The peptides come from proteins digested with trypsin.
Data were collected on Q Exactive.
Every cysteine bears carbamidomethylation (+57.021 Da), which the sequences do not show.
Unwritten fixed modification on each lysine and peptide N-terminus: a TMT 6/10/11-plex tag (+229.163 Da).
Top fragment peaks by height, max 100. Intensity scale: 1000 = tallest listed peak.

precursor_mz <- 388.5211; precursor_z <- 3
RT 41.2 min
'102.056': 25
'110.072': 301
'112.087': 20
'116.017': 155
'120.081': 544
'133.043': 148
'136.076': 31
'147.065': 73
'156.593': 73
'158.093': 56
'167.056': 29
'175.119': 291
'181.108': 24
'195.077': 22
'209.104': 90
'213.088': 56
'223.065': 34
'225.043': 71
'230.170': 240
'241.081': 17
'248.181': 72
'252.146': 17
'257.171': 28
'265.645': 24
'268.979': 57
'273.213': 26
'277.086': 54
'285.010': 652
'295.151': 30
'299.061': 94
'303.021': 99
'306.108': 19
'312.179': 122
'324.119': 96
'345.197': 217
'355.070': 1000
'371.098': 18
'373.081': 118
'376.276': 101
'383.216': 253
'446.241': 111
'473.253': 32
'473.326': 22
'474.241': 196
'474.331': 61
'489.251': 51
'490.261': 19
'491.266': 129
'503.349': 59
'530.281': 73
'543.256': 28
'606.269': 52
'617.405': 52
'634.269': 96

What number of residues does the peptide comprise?
Its length is 7 residues.

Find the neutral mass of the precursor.
1162.541 Da. Working: subtract the proton mass 1.00728 from the m/z, then multiply by 3.

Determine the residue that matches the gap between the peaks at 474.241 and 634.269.
For a gap of 160.028, the match is cysteine (C) with carbamidomethylation, with residue mass 160.031.

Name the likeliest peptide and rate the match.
{"DECFAHR": "firm"}

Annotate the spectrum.
102.056,imm(E)
110.072,imm(H)
112.087,imm(R-NH3)
120.081,imm(F)
133.043,imm(C(cam))
156.593,y2^2+
158.093,y1-NH3
175.119,y1
230.170,tag ion
265.645,y4^2+
295.151,y2-NH3
312.179,y2
345.197,b1
383.216,y3
446.241,a2
474.241,b2
530.281,y4
634.269,b3

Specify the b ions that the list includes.
b1, b2 and b3.

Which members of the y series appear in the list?
y1, y2, y3 and y4.